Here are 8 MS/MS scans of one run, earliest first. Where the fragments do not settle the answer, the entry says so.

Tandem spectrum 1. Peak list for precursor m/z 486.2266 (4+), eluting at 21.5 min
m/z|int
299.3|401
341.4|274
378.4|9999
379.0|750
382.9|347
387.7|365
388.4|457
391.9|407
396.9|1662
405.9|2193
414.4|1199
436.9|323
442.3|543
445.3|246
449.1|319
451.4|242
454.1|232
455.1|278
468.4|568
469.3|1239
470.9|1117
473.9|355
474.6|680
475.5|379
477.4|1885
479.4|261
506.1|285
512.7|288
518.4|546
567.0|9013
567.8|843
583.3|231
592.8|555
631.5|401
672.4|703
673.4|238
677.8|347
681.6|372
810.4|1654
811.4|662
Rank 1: YREMTEPGGEKAE[Methyl]SSEK
How sure: 0.15
Could also be: YREMTEPGGEKAESSE[Methyl]K [0.15]; YREMTEPGGE[Methyl]KAESSEK [0.05]; none of these [0.65]
These differ only in where the modification sits.
Interpreted peaks for the first candidate: y10^2+ (518.4) | y11^2+ +P (567.0) | y11^3+ (378.4) | b6 (810.4) | b6^2+ (405.9) | y7^2+ or b6-H2O^2+ (396.9) | b6 iso1 (811.4)

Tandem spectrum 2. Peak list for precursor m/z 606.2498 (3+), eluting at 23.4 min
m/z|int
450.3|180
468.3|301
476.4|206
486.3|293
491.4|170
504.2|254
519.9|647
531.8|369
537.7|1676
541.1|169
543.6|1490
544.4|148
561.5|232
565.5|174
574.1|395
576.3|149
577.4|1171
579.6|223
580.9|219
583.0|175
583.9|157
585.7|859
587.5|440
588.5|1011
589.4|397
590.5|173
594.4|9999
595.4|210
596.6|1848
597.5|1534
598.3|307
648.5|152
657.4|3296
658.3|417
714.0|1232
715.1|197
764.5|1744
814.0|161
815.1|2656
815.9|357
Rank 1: STTTLC[Carbamidomethyl]N[Deamidated]GRGEC[Carbamidomethyl]SC[Carbamidomethyl]GR
How sure: 0.95
Explained intensity: 36%
Interpreted peaks: y9^2+ (519.9) | y11^2+ +C[Carbamidomethyl]N[Deamidated] (657.4) | y12^2+ +L (714.0) | y13^2+ +T (764.5) | y14^2+ +T (815.1) | y14^3+ (543.6) | b5 (504.2) | b5-H2O (486.3) | y10^2+ or y15^3+ (577.4)

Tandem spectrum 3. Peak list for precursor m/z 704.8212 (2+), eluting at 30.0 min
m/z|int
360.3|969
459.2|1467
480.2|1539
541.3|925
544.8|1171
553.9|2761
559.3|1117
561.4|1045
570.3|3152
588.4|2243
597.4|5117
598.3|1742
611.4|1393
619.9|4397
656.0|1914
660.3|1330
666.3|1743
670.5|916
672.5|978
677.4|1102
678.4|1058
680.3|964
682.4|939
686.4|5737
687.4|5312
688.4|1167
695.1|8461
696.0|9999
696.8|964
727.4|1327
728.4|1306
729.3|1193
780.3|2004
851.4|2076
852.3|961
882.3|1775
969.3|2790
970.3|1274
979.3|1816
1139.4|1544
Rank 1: VAVC[Carbamidomethyl]QAN[Deamidated]GQSMSR
How sure: 0.55
Could also be: VAVC[Carbamidomethyl]QANGQ[Deamidated]SMSR [0.45]
These differ only in where the modification sits.
Interpreted peaks for the first candidate: y4 (480.2) | y7 +N[Deamidated]GQ (780.3) | y8 +A (851.4) | y9 +Q (979.3) | y10 +C[Carbamidomethyl] (1139.4) | y10^2+ (570.3) | y11^2+ +V (619.9) | b5-NH3 (541.3) | prec-H2O^2+ (696.0) | y8 iso1 (852.3)

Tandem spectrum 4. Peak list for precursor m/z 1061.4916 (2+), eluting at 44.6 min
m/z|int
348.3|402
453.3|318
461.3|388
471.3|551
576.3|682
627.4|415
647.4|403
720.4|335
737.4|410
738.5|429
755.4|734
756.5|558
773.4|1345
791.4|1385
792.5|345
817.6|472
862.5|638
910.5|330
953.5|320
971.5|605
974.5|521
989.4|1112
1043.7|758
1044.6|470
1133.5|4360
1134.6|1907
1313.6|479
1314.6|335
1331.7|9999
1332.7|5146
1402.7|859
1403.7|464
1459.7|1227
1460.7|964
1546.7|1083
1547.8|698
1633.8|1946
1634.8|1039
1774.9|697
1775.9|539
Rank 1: SSQSVSSGAPTPC[Propionamide]SQADISGGK
How sure: 0.70
Could also be: none of these [0.30]
Interpreted peaks: y4 (348.3) | y5 +I (461.3) | y7 +AD (647.4) | y9 +SQ (862.5) | y11 +PC[Propionamide] (1133.5) | y13 +PT (1331.7) | y14 +A (1402.7) | y15 +G (1459.7) | y17 +SS (1633.8) | y17^2+ (817.6) | y19^2+ +SV (910.5) | y20^2+ +Q (974.5) | b8 (720.4) | b9 +A (791.4) | b11 +PT (989.4) | b18 (1774.9) | y13-H2O (1313.6) | b5-H2O (471.3) | b9-H2O (773.4) | b11-H2O (971.5) | y16 or b16 (1546.7) | b9 iso1 (792.5) | y11 iso1 (1134.6) | y13 iso1 (1332.7) | y14 iso1 (1403.7) | y15 iso1 (1460.7) | y17 iso1 (1634.8) | b18 iso1 (1775.9)

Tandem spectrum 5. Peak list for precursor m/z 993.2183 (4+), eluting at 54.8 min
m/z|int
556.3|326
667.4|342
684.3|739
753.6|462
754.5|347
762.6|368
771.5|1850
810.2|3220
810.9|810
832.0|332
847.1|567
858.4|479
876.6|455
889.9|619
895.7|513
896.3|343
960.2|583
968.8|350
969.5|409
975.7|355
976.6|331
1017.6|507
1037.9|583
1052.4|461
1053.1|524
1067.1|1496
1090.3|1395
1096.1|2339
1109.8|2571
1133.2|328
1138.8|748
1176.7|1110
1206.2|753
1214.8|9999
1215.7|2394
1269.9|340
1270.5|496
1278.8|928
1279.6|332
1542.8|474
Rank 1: LNSQLQSSQGN[Deamidated]QQQPINANQQQAGGNVDTMNAAEKEK
How sure: 0.25
Could also be: LNSQLQSSQGNQ[Deamidated]QQPINANQQQAGGNVDTMNAAEKEK [0.10]; LNSQLQSSQGNQQ[Deamidated]QPINANQQQAGGNVDTMNAAEKEK [0.10]; LNSQLQSSQ[Deamidated]GNQQQPINANQQQAGGNVDTMNAAEKEK [0.05]; none of these [0.50]
These differ only in where the modification sits.
Interpreted peaks for the first candidate: y16^2+ (832.0) | y18^2+ +QQ (960.2) | y20^2+ +AN (1052.4) | y21^2+ +N (1109.8) | y23^2+ +PI (1214.8) | y23^3+ (810.2) | y24^2+ +Q (1278.8) | y30^3+ (1067.1) | y31^3+ +S (1096.1) | y33^3+ +LQ (1176.7) | b5 (556.3) | b6 +Q (684.3) | b7 +S (771.5) | b8 +S (858.4) | b14 (1542.8) | b6-NH3 (667.4) | b20^2+ or y31-H2O^3+ (1090.3)

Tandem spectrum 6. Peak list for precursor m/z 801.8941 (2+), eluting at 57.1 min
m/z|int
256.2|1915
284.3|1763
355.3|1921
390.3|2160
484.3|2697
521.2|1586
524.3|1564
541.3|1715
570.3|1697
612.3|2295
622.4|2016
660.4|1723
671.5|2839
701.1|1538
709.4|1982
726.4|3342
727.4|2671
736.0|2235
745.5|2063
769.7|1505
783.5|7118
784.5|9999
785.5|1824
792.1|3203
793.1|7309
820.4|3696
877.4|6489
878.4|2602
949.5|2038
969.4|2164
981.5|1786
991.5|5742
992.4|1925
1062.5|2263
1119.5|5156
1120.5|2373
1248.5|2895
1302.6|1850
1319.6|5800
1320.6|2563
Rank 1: [Carbamidomethyl]-IIAEGANGPTTMGADK
How sure: 0.45
Could also be: none of these [0.55]
Interpreted peaks: y4 (390.3) | y5 +M (521.2) | y6 +T (622.4) | y8 +PT (820.4) | y9 +G (877.4) | y10 +N (991.5) | y11 +A (1062.5) | y12 +G (1119.5) | y13 +E (1248.5) | y14 +A (1319.6) | y14^2+ (660.4) | b2 +[Carbamidomethyl]-II (284.3) | b3 +A (355.3) | b4 +E (484.3) | b5 +G (541.3) | b6 +A (612.3) | b7 +N (726.4) | b8 +G (783.5) | b10 +PT (981.5) | y14-NH3 (1302.6) | b5-NH3 (524.3) | b7-NH3 (709.4) | a2 (256.2) | prec-H2O^2+ (793.1) | y9 iso1 (878.4) | y10 iso1 (992.4) | y12 iso1 (1120.5) | y14 iso1 (1320.6)

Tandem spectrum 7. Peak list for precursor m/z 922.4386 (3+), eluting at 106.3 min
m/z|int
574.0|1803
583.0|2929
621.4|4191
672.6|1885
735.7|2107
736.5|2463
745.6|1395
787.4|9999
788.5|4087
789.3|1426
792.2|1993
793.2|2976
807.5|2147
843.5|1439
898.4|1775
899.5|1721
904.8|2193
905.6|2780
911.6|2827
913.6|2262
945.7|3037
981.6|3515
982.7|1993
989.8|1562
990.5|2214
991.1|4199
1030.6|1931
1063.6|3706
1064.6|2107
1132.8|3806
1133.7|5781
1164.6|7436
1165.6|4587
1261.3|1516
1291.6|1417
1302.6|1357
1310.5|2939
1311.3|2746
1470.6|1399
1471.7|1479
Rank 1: no reliable match

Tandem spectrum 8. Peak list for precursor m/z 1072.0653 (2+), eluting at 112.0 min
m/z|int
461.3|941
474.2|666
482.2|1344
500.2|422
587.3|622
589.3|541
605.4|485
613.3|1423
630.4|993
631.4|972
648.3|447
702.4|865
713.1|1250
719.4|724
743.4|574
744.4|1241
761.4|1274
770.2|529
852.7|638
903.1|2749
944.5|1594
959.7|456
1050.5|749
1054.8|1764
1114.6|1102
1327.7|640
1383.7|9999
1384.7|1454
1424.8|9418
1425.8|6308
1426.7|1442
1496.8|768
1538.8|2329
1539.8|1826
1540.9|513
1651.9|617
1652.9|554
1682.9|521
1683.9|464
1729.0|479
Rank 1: SFSAVINPPQAC[Propionamide]ILAVGGAEK
How sure: 0.35
Could also be: none of these [0.65]
Interpreted peaks: y5 (461.3) | y7 +AV (631.4) | y8 +L (744.4) | y13 (1327.7) | y14 +P (1424.8) | y14^2+ (713.1) | y15 +N (1538.8) | y15^2+ (770.2) | y16 +I (1651.9) | b6 (605.4) | b7 +N (719.4) | b16 (1682.9) | y7-H2O (613.3) | b5-H2O (474.2) | b6-H2O (587.3) | b7-NH3 (702.4) | y14 iso1 (1425.8) | y15 iso1 (1539.8) | y16 iso1 (1652.9) | b16 iso1 (1683.9)

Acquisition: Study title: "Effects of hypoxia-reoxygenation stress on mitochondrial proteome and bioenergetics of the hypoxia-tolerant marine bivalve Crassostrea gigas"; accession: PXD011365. The sample is from Magallana gigas. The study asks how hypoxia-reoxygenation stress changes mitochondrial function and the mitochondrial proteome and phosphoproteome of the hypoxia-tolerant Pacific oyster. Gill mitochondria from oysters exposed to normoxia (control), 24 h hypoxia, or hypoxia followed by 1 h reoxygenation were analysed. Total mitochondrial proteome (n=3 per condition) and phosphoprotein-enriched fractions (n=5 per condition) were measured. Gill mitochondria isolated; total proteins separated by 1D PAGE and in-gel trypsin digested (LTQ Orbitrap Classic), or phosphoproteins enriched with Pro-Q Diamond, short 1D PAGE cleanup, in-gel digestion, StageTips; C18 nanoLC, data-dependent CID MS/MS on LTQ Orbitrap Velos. Recorded for this sample: material: gill mitochondria; extract: phosphoprotein-enriched mitochondrial proteins. The protease used was trypsin. Method used for fragmentation: CID. MS2 resolution: low (0.5 m/z tolerance).